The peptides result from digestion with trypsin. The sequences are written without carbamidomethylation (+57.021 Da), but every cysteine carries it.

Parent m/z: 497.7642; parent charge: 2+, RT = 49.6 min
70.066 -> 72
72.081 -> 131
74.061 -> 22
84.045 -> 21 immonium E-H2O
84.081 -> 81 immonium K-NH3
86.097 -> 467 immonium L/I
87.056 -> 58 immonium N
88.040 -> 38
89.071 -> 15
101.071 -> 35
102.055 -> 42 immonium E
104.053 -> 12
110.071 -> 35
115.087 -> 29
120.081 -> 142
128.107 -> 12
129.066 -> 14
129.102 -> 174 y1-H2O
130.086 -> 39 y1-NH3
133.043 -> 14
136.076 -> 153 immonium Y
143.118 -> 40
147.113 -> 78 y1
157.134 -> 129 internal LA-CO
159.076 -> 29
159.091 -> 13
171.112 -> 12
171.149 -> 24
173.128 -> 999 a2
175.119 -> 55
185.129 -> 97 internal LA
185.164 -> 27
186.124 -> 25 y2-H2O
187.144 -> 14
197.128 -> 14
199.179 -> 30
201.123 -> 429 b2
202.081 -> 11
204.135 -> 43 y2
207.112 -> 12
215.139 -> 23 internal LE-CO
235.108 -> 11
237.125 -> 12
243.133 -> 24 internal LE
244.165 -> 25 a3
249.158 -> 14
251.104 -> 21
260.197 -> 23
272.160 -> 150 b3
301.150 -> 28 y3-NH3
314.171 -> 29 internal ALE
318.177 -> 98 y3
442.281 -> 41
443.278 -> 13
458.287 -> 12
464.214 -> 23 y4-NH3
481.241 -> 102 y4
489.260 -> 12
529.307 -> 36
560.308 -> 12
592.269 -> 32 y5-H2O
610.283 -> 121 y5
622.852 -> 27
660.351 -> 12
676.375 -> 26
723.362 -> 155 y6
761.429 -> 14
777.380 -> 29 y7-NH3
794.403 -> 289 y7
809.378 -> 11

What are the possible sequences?
- SLALEYNGK | 99%

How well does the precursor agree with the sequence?
That is an error of +0.7 ppm, since the calculated m/z is 497.7638.